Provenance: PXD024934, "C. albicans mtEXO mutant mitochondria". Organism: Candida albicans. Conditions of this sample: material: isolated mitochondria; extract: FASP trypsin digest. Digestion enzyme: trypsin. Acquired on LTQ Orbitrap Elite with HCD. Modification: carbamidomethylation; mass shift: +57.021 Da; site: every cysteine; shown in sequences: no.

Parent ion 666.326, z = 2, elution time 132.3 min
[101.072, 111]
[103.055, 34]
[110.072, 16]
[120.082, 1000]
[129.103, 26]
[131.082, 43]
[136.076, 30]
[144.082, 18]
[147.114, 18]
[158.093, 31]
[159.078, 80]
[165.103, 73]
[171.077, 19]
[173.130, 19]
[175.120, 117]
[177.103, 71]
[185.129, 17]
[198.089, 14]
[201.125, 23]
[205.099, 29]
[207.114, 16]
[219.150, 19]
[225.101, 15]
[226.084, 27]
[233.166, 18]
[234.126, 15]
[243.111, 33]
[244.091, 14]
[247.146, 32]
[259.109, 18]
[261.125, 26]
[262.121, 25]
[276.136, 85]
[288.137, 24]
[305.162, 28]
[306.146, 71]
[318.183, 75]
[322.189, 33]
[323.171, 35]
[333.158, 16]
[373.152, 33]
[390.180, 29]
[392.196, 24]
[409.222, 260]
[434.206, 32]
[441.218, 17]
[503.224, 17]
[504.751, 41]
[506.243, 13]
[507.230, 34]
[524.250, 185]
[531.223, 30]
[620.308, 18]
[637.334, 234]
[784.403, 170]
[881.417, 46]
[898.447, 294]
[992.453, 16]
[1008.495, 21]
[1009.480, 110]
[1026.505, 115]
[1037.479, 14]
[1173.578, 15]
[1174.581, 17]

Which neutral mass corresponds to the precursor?
1330.637 Da, where the mass equals 2 times (m/z − 1.00728).

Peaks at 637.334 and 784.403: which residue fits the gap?
For a gap of 147.069, the match is phenylalanine (F), with residue mass 147.068.

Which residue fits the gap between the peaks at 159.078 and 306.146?
Observed difference: 147.068. Matching residue: phenylalanine (F). Residue mass: 147.068.

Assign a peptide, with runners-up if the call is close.
TGFQNFIDSFR, high, 99%

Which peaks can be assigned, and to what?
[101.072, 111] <immonium Q>
[103.055, 34] <unassigned>
[110.072, 16] <unassigned>
[120.082, 1000] <immonium F>
[129.103, 26] <unassigned>
[131.082, 43] <a2>
[136.076, 30] <unassigned>
[144.082, 18] <unassigned>
[147.114, 18] <unassigned>
[158.093, 31] <y1-NH3>
[159.078, 80] <b2>
[165.103, 73] <unassigned>
[171.077, 19] <unassigned>
[173.130, 19] <unassigned>
[175.120, 117] <y1>
[177.103, 71] <int(GF-CO)>
[185.129, 17] <unassigned>
[198.089, 14] <unassigned>
[201.125, 23] <unassigned>
[205.099, 29] <int(GF)>
[207.114, 16] <unassigned>
[219.150, 19] <unassigned>
[225.101, 15] <unassigned>
[226.084, 27] <unassigned>
[233.166, 18] <unassigned>
[234.126, 15] <int(NF-CO)>
[243.111, 33] <int(QN)>
[244.091, 14] <unassigned>
[247.146, 32] <unassigned>
[259.109, 18] <unassigned>
[261.125, 26] <unassigned>
[262.121, 25] <int(NF)>
[276.136, 85] <int(FQ)>
[288.137, 24] <b3-H2O>
[305.162, 28] <y2-NH3>
[306.146, 71] <b3>
[318.183, 75] <unassigned>
[322.189, 33] <y2>
[323.171, 35] <unassigned>
[333.158, 16] <int(GFQ)>
[373.152, 33] <unassigned>
[390.180, 29] <int(FQN)>
[392.196, 24] <y3-NH3>
[409.222, 260] <y3>
[434.206, 32] <b4>
[441.218, 17] <y7-NH3^2>
[503.224, 17] <unassigned>
[504.751, 41] <y8-H2O^2>
[506.243, 13] <y4-H2O>
[507.230, 34] <unassigned>
[524.250, 185] <y4>
[531.223, 30] <b5-NH3>
[620.308, 18] <y5-NH3>
[637.334, 234] <y5>
[784.403, 170] <y6>
[881.417, 46] <y7-NH3>
[898.447, 294] <y7>
[992.453, 16] <b9-H2O>
[1008.495, 21] <y8-H2O>
[1009.480, 110] <y8-NH3>
[1026.505, 115] <y8>
[1037.479, 14] <unassigned>
[1173.578, 15] <y9>
[1174.581, 17] <y9+i>

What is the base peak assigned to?
m/z 120.082 represents immonium F, namely the immonium ion of phenylalanine.

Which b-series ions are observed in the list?
b2, b3 and b4.

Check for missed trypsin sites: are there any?
There are none.